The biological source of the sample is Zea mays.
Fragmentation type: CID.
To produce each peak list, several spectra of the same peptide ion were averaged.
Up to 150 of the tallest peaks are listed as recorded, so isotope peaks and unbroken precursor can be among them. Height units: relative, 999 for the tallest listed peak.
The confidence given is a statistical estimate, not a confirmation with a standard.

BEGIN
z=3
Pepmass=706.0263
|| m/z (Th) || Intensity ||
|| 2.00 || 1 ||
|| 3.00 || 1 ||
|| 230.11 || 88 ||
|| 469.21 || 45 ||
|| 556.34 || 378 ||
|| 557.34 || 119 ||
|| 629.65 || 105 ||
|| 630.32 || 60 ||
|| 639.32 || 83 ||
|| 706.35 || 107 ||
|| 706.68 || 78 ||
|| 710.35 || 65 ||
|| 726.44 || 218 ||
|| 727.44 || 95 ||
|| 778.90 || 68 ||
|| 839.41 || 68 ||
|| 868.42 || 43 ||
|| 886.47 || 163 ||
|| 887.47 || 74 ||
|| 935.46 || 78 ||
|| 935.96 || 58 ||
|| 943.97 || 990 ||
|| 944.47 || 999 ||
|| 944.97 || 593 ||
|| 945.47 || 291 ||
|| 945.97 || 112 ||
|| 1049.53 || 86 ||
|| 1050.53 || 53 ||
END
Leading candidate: TQPAYHGLAQYC[Carbamidomethyl]GIPQLAK [0.90]
PTMs: carbamidomethylation on C12; Formula: C95H146N26O27S; Monoisotopic mass: 2115.0571 Da; Explained intensity: 89%; Backbone bonds with an ion: 6 of 18; Residues the ladder does not order: T1-Q2, P3-L8, A9-Q10, G13-I14, P15-K19
Peak identities: 230.11 [b2]; 469.21 [PAYH internal]; 556.34 [y5]; 557.34 [y5 M+1]; 629.65 [y17+++]; 639.32 [PAYHGL internal]; 726.44 [y7]; 727.44 [y7 M+1]; 868.42 [b8]; 886.47 [y8]; 887.47 [y8 M+1]; 935.46 [y17-NH3++]; 935.96 [y17-NH3++ M+1]; 943.97 [y17++]; 944.47 [y17++ M+1]; 944.97 [y17++ M+2]; 945.47 [y17++ M+3]; 1049.53 [y9]; 1050.53 [y9 M+1]